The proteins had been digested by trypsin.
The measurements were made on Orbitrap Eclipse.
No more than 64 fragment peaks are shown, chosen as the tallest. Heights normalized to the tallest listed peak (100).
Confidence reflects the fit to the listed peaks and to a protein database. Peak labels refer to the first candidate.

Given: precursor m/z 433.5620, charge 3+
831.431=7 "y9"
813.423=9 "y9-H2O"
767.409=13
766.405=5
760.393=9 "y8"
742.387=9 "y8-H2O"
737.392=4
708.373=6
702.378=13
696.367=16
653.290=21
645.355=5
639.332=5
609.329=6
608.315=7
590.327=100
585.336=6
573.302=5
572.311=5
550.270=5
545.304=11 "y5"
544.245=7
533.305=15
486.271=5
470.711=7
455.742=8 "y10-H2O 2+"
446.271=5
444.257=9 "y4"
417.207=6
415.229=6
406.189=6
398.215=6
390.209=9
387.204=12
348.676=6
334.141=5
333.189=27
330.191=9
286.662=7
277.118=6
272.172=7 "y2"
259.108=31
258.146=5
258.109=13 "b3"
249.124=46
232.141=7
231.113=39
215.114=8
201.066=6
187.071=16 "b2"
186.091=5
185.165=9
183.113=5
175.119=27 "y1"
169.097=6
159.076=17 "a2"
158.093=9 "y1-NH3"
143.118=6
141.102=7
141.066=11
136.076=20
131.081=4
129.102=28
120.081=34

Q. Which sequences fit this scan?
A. GEALPAGGTTATPR
Conf.: very high

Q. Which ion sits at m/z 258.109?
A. m/z 258.109 is b3: the first 3 residues (GEA), charge 1+.